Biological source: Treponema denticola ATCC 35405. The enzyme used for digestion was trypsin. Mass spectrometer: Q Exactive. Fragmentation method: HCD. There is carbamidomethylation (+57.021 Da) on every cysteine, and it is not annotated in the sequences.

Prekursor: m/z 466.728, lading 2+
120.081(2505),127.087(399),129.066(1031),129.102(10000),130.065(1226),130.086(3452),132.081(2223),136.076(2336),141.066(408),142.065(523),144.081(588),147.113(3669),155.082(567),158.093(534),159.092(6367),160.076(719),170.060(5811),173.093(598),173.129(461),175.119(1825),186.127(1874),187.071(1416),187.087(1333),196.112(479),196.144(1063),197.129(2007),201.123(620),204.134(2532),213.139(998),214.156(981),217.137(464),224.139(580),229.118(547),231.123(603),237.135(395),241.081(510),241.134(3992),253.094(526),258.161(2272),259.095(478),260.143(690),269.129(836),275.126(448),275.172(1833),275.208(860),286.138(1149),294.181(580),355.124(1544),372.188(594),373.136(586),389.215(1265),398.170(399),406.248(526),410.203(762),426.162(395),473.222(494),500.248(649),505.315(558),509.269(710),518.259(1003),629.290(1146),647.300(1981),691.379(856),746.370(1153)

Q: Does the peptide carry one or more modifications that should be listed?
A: No reportable modification.

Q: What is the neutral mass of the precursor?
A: The calculation (m/z − 1.00728) × 2 returns 931.441 Da.

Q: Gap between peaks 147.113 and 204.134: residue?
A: Measured gap 57.021 versus residue mass 57.021: a match to glycine (G).

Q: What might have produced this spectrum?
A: {"WVEENAGK": "secure"}

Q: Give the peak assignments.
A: 129.102 (y1-H2O) | 130.086 (y1-NH3) | 147.113 (y1) | 159.092 (Imm-W) | 204.134 (y2) | 258.161 (a2) | 275.172 (y3) | 355.124 (internal EEN-H2O) | 372.188 (y4-NH3) | 373.136 (internal EEN) | 389.215 (y4) | 500.248 (y5-H2O) | 518.259 (y5) | 629.290 (y6-H2O) | 647.300 (y6) | 746.370 (y7)

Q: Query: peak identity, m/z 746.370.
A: It is y7 at m/z 746.370: the last 7 residues (VEENAGK), charge 1+.

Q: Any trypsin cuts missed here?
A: Missed cleavages: none.

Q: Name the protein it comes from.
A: Peptidase, M24 family protein (TDE_1482, Q73MM6), residues 322 to 329.